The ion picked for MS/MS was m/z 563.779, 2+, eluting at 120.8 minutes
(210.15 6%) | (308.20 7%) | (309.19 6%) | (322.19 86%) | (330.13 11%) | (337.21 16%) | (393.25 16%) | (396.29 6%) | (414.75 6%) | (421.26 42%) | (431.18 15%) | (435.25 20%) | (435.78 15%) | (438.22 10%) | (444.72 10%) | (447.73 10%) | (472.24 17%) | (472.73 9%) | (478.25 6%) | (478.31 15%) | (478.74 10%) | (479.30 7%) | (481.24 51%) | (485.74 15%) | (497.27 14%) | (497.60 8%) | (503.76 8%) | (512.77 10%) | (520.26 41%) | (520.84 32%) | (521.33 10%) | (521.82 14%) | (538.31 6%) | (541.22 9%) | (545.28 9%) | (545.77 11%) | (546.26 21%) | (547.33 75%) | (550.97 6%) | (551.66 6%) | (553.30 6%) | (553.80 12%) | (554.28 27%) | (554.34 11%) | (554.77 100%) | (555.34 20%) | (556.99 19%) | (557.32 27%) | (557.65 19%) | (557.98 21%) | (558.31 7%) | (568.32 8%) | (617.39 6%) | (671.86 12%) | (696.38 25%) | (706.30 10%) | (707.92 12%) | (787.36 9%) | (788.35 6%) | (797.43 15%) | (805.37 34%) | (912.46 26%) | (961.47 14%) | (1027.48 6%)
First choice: VDDTQFVRF, probability 99%
Mods: none | Calculated monoisotopic mass: 1125.5455 Da | Intensity explained: 44% | Bond coverage: 8 of 8 | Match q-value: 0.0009 | Measured neutral mass: 1125.543 Da | Order taken from the database: none
Marked peaks:
| m/z | ion |
|---|---|
| 322.19 | y2 +RF |
| 421.26 | y3 +V |
| 568.32 | y4 +F |
| 696.38 | y5 +Q |
| 797.43 | y6 +T |
| 912.46 | y7 +D |
| 1027.48 | y8 +D |
| 330.13 | b3 +VDD |
| 431.18 | b4 +T |
| 706.30 | b6 +QF |
| 805.37 | b7 +V |
| 961.47 | b8 +R |
| 481.24 | b8 2+ |
| 447.73 | y7-H2O 2+ |
| 541.22 | b5-H2O |
| 787.36 | b7-H2O |
| 788.35 | b7-NH3 |
| 472.24 | b8-H2O 2+ |
| 472.73 | b8-NH3 2+ |
| 554.77 | prec-H2O 2+ |

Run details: Taxonomy: Homo sapiens. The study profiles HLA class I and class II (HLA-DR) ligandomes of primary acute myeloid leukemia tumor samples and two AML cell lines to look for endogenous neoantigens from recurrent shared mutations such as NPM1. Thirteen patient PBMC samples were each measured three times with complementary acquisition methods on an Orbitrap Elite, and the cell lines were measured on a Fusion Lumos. There was no protease digestion in this experiment. Ion dissociation was performed by CID.